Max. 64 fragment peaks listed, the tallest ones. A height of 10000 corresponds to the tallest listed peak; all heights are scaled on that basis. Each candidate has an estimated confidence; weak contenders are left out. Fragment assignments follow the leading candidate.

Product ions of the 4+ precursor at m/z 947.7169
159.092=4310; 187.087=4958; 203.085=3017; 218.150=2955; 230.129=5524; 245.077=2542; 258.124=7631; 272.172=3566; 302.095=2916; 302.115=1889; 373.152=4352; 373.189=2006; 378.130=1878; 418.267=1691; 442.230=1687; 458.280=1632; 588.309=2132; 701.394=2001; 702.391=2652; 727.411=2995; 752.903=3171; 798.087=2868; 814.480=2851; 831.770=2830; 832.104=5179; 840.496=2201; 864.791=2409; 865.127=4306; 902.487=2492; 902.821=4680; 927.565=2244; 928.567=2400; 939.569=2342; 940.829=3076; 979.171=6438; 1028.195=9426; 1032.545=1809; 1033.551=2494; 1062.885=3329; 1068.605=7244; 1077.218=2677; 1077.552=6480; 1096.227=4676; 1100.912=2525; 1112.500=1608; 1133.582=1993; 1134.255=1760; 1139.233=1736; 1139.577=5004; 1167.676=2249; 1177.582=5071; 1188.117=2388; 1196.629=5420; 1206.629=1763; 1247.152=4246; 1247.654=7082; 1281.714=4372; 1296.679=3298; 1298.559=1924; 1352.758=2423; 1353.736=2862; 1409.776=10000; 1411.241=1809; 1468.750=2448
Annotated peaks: 1028.195: y28^3, 258.124: b2, 1247.654: y23^2 isotope, 1077.552: y29^3 isotope, 979.171: y27^3, 230.129: a2, 1196.629: y22^2, 832.104: y23^3 isotope, 1177.582: y32^3, 1139.577: y31^3 isotope, 902.821: y25^3 isotope, 1096.227: y30^3, 373.152: b3, 159.092: imm. W, 865.127: y24^3 isotope, 1247.152: y23^2, 1296.679: y24^2, 752.903: y14^2, 940.829: y26^3, 218.150: y2, 798.087: y22^3, 831.770: y23^3, 1077.218: y29^3, 245.077: int(DE), 902.487: y25^3, 864.791: y24^3, 1188.117: y22-17^2, 302.115: int(WD), 378.130: int(FDD), 1139.233: y31^3, 418.267: y4
Suggested sequence: AWDEGFFDDLVTPYLGVSRDTNLRADSSLESLAK, high, 90%
PTMs: none; Formula: C168H255N43O57; Calculated monoisotopic mass: 3786.8377 Da; Residues the ladder does not order: A1-W2, P13-D20, T21-E30, S31-L32, A33-K34
Further peaks fit a co-eluting peptide: MALGLGANVEVIDINIPR [z=2] - 203.085: b2, 272.172: y2, 373.189: b4, 727.411: y6, 840.496: y7, 939.569: y8, 1068.605: y9, 1167.676: y10, 1281.714: y11, 1352.758: y12, 1409.776: y13

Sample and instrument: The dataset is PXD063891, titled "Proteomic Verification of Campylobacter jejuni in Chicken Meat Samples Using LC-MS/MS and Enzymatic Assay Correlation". The sample: material: bacterial colonies isolated from retail chicken meat; medium: selective agar, microaerobic, 37 °C; extract: whole-cell lysate, in-gel trypsin digest. Proteolytic enzyme: trypsin. What were the spectra measured on? Orbitrap Exploris 240.